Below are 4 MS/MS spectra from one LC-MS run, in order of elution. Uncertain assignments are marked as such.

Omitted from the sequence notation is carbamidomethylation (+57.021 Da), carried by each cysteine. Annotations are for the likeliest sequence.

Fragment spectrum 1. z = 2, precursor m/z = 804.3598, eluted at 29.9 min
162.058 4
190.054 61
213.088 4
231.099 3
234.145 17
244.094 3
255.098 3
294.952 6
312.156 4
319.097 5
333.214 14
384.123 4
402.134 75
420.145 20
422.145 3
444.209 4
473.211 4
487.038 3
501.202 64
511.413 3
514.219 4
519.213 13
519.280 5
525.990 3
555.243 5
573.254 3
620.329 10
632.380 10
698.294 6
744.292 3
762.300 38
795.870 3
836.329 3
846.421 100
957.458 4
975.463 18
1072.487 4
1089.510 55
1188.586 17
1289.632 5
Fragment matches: 234.15 (y2 +SK) | 333.21 (y3 +V) | 519.28 (y5 +GE) | 620.33 (y6 +T) | 846.42 (y8 +PE) | 975.46 (y9 +E) | 1089.51 (y10 +N) | 1188.59 (y11 +V) | 1289.63 (y12 +T) | 190.05 (b1 +[Acetyl]-M[Oxidation]) | 319.10 (b2 +E) | 420.15 (b3 +T) | 519.21 (b4 +V) | 762.30 (b6 +NE) | 957.46 (y9-18) | 1072.49 (y10-17) | 255.10 (b2-64) | 402.13 (b3-18) | 501.20 (b4-18) | 744.29 (b6-18) | 162.06 (a1) | 213.09 (int. ET-18) | 231.10 (int. ET) | 244.09 (int. NE) | 444.21 (int. ETVN) | 514.22 (int. PETGE)
Call: [Acetyl]-M[Oxidation]ETVNEPETGEVSK (confidence 99%)
Calculated mass: 1606.7032 Da; Bonds covered: 10 of 13; Protein match: Glutamate-rich protein 2 (ERICH2, A1L162); Species: Homo sapiens; Precursor neutral mass: 1606.705 Da; Residues the ladder does not order: P7-E8, G10-E11, S13-K14

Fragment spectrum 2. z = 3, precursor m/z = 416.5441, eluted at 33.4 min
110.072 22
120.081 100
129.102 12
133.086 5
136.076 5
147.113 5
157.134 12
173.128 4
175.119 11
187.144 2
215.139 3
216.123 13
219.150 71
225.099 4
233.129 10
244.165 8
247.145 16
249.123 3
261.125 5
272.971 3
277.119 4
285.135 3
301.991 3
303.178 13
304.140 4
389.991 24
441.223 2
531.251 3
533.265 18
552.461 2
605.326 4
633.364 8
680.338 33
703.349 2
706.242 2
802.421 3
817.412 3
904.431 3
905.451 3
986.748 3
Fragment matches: 175.12 (y1 +R) | 303.18 (y2 +Q) | 533.27 (y4 +TQ[Deamidated]) | 680.34 (y5 +F) | 904.43 (y7 +SH) | 247.15 (b2 +VF) | 219.15 (a2) | 225.10 (int. SH) | 249.12 (int. FT) | 285.14 (int. HF) | 110.07 (imm H) | 120.08 (imm F)
Call: VFPSHFTQ[Deamidated]QR (confidence 95%)
Calculated mass: 1246.6095 Da; Bonds covered: 6 of 9; Protein match: E3 ubiquitin-protein ligase HUWE1 (HUWE1, Q7Z6Z7); Species: Homo sapiens; Precursor neutral mass: 1246.610 Da; Residues the ladder does not order: V1-F2, S4-H5, T7-Q8

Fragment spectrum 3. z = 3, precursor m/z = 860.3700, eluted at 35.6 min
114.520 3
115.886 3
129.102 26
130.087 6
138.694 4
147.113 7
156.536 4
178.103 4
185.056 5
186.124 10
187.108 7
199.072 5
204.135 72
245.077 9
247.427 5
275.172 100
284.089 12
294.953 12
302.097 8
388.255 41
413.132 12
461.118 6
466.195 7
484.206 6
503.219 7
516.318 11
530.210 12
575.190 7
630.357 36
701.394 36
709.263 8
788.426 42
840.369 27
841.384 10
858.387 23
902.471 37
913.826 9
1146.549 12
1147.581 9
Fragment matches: 147.11 (y1 +K) | 204.14 (y2 +G) | 275.17 (y3 +A) | 388.26 (y4 +I) | 516.32 (y5 +Q) | 630.36 (y6 +N) | 701.39 (y7 +A) | 788.43 (y8 +S) | 902.47 (y9 +N) | 1146.55 (y11 +DE) | 302.10 (b3 +EGD) | 530.21 (b5 +EV) | 858.39 (b9) | 129.10 (y1-18) | 130.09 (y1-17) | 186.12 (y2-18) | 187.11 (y2-17) | 284.09 (b3-18) | 413.13 (b4-18) | 840.37 (b9-18) | 245.08 (int. DE)
Call: EGDEVGTGITDDN[Deamidated]EDENSANQIAGK (confidence 80%) or EGDEVGTGITDDNEDENSANQIAGK selected as M+1 (confidence 20%)
Protein match: Integrator complex subunit 14 (INTS14, Q96SY0); Species: Homo sapiens; Precursor neutral mass: 2578.088 Da

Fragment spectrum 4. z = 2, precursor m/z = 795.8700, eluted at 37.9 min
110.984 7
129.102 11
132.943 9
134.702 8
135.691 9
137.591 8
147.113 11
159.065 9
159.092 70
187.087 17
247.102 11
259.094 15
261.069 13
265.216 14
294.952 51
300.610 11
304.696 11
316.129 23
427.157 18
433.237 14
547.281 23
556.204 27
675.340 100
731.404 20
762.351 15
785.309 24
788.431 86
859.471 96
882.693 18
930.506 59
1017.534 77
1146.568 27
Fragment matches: 147.11 (y1 +K) | 433.24 (y4 +ANT) | 547.28 (y5 +N) | 675.34 (y6 +Q) | 788.43 (y7 +L) | 859.47 (y8 +A) | 930.51 (y9 +A) | 1017.53 (y10 +S) | 1146.57 (y11 +E) | 259.09 (b2 +EE) | 129.10 (y1-18) | 427.16 (b3-18) | 556.20 (b4-18) | 785.31 (b7-18) | 316.13 (int. EW) | 159.09 (imm W)
Call: EEWESAALQNANTK (confidence 90%)
Calculated mass: 1589.7322 Da; Bonds covered: 10 of 13; Protein match: E3 ubiquitin-protein ligase UBR4 (UBR4, Q5T4S7); Species: Homo sapiens; Precursor neutral mass: 1589.725 Da; Residues the ladder does not order: A11-T13

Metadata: Species of origin: Homo sapiens. The protease here was trypsin. Method used for fragmentation: HCD.